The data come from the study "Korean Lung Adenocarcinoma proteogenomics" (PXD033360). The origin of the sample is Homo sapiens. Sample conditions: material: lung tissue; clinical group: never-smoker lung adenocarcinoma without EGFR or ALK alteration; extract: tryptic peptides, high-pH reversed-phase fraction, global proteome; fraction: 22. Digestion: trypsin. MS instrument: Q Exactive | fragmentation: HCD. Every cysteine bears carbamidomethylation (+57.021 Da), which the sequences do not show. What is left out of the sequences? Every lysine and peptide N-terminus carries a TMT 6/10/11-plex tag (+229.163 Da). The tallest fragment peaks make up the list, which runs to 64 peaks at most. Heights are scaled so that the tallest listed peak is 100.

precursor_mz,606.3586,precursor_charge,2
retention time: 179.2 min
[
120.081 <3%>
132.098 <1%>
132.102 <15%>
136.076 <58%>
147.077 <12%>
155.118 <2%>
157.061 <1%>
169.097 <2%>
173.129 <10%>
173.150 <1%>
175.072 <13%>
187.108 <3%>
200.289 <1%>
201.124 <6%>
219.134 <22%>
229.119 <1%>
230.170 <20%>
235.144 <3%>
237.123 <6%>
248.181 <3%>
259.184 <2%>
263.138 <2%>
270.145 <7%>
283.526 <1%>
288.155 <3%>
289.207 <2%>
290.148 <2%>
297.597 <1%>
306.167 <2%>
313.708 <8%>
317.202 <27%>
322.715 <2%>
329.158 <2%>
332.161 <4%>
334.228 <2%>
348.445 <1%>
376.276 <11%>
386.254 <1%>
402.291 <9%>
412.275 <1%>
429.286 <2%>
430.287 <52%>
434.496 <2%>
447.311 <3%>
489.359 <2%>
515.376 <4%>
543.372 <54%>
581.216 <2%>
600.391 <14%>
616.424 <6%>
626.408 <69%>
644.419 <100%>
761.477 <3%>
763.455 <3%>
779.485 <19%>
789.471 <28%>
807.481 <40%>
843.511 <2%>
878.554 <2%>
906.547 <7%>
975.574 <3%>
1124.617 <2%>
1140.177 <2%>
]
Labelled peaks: y1 +L at 132.10; y2 +S at 219.13; y3 +S at 306.17; b1 +S at 317.20; b2 +I at 430.29; b3 +I at 543.37; b4 +T at 644.42; b5 +Y at 807.48; b6 +V at 906.55; y2-H2O at 201.12; y3-H2O at 288.16; b2-H2O at 412.28; b4-H2O at 626.41; b5-H2O at 789.47; b7-H2O at 975.57; a1 at 289.21; a2 at 402.29; a3 at 515.38; a4 at 616.42; a5 at 779.49; a6 at 878.55; int. SS-CO at 147.08; int. SS-H2O at 157.06; int. VS-H2O at 169.10; int. SS at 175.07; int. VS at 187.11; int. YV-CO at 235.14; int. YV at 263.14; imm Y at 136.08; tag ion at 230.17
Possible identities:
  SIITYVSSL (prob. 0.99)
Modifications: only the fixed ones
Formula: C53[13C]4H95N10[15N]O17
Calculated mass: 1210.7012 Da
Precursor error: +1.2 ppm
Share of listed intensity explained: 84%
Bonds covered: 8 of 8
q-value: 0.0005
Organism: Homo sapiens
Neutral mass: 1210.703 Da
Order taken from the database: none